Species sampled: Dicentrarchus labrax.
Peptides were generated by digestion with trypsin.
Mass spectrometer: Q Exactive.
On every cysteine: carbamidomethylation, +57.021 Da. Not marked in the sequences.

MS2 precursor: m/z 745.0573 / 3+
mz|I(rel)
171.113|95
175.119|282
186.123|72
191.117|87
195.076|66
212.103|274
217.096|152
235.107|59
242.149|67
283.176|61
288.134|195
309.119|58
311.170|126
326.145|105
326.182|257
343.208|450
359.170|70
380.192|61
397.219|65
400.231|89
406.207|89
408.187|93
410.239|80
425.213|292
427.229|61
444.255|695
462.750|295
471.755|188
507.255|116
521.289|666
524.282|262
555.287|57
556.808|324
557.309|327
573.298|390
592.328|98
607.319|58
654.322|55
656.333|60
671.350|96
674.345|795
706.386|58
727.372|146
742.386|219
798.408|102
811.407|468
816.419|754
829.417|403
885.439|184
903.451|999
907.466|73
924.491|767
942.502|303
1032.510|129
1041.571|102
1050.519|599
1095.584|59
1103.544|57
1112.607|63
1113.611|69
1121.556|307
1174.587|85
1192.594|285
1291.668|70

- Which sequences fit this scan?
  NPNVVFASIVAAFSAATETPAR
Reliability: secure

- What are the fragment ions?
  175.119 → y1
343.208 → y3
444.255 → y4
573.298 → y5
674.345 → y6
816.419 → y8
903.451 → y9
1050.519 → y10
1121.556 → y11
1192.594 → y12
1291.668 → y13
212.103 → b2
326.145 → b3
425.213 → b4
524.282 → b5
671.350 → b6
742.386 → b7
829.417 → b8
942.502 → b9
1041.571 → b10
1112.607 → b11
326.182 → y3-NH3
427.229 → y4-NH3
555.287 → y5-H2O
656.333 → y6-H2O
727.372 → y7-H2O
798.408 → y8-H2O
885.439 → y9-H2O
1032.510 → y10-H2O
1103.544 → y11-H2O
1174.587 → y12-H2O
195.076 → b2-NH3
309.119 → b3-NH3
408.187 → b4-NH3
507.255 → b5-NH3
654.322 → b6-NH3
811.407 → b8-H2O
924.491 → b9-H2O
1095.584 → b11-NH3
397.219 → a4
171.113 → internal VA
217.096 → internal FS-H2O
235.107 → internal FS
242.149 → internal VAA
311.170 → internal PNV
410.239 → internal PNVV
557.309 → internal PNVVF
1113.611 → b11 M+1

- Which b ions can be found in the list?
  b2, b3, b4, b5, b6, b7, b8, b9, b10 and b11.